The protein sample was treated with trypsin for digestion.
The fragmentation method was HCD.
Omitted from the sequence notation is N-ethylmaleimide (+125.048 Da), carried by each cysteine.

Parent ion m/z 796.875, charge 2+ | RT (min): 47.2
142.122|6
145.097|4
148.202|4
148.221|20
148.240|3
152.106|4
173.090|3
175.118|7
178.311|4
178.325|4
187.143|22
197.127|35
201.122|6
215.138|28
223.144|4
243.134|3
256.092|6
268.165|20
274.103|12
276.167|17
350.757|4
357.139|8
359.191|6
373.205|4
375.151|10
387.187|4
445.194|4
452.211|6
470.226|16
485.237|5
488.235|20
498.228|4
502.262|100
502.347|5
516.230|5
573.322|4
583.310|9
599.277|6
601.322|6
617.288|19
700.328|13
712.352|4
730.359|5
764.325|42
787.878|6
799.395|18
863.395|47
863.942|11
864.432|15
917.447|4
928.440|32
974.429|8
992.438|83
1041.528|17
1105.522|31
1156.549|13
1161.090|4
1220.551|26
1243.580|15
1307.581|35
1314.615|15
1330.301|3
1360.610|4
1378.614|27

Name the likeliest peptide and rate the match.
LTASDIEVM[Oxidation]DPETR (confident)

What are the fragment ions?
145.10 int. TA-CO
173.09 int. TA
175.12 y1
187.14 a2
197.13 b2-H2O
215.14 b2
243.13 int. IE
256.09 int. ASD-H2O
268.17 b3-H2O
274.10 int. ASD
276.17 y2
373.21 b4
375.15 int. TASD
387.19 int. ASDI
445.19 int. SDIE
470.23 b5-H2O
485.24 y4-NH3
488.24 b5
502.26 y4
573.32 a6
583.31 b6-H2O
599.28 y5-H2O
601.32 b6
617.29 y5
700.33 y6-CH4SO
712.35 b7-H2O
730.36 b7
764.33 y6
787.88 parent-H2O++
799.40 y7-CH4SO
863.40 y7
928.44 y8-CH4SO
974.43 y8-H2O
992.44 y8
1041.53 y9-CH4SO
1105.52 y9
1156.55 y10-CH4SO
1220.55 y10
1243.58 y11-CH4SO
1307.58 y11
1314.62 y12-CH4SO
1360.61 y12-H2O
1378.61 y12

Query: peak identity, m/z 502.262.
m/z 502.262 = y4; the last 4 residues (PETR), charge 1+.